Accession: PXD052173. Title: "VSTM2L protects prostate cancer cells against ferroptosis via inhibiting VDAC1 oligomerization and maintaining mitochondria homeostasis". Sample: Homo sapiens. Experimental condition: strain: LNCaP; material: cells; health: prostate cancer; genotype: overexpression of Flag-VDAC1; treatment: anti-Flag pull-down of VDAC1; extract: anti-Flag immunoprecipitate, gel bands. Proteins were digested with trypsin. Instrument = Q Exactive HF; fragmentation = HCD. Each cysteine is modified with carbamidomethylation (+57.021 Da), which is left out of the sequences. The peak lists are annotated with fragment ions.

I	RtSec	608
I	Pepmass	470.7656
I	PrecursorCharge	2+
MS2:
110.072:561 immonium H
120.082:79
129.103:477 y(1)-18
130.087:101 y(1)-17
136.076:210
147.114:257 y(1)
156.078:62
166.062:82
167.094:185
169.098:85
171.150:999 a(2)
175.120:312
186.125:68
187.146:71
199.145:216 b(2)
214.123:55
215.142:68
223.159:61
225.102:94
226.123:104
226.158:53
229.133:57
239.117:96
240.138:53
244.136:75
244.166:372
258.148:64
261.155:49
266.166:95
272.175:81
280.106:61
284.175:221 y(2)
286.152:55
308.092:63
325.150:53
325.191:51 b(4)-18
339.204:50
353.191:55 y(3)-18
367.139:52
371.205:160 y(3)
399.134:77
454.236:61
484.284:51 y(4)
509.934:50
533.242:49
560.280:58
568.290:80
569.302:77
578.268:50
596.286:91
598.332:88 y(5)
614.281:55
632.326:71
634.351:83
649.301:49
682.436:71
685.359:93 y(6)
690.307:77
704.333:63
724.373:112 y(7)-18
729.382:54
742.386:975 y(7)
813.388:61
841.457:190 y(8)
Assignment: VVGSNISHK (99%)
PTMs: none
Formula: C40H69N13O13
Calculated mass: 939.5138 Da
Precursor mass error: +3.0 ppm
Explained intensity: 53%
Backbone bonds with an ion: 8 of 8
Source protein: V-set and transmembrane domain-containing protein 2-like protein (VSTM2L, Q96N03)
Species: Homo sapiens